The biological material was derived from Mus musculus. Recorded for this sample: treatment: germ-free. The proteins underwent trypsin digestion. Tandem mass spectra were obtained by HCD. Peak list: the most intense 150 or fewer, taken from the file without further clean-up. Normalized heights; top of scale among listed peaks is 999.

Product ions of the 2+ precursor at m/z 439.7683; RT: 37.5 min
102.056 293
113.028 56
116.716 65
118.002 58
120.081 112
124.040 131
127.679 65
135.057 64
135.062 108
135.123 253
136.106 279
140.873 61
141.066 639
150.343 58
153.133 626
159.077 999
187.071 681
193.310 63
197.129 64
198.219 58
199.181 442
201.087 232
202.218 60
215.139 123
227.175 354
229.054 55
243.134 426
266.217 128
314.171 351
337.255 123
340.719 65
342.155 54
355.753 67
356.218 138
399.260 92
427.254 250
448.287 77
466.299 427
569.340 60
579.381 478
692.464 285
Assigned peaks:
ion	m/z
y1 +K(+6.02)	153.133
y2 +I	266.217
y3 +A	337.255
y4 +E	466.299
y5 +L	579.381
y6 +L	692.464
b2 +GE	187.071
y1-H2O	135.123
y1-NH3	136.106
y4-H2O	448.287
a2	159.077
int LL-CO	199.181
int EA	201.087
int EL-CO	215.139
int LL	227.175
int EL	243.134
int LEA	314.171
int ELL	356.218
int LLEA	427.254
immonium E	102.056
Candidate: GELLEAIK(+6.02), probability 0.99
Molecular formula: C33[13C]6H69N9O13
Calculated monoisotopic mass: 877.5216 Da
Precursor error: +0.5 ppm
Matched intensity: 77%
Bond coverage: 6 of 7
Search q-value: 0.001
Source protein: Superoxide dismutase [Mn], mitochondrial (Sod2, P09671)
Position in protein: 115-122
Precursor neutral mass: 877.522 Da
Order not fixed by the main ion series: G1-E2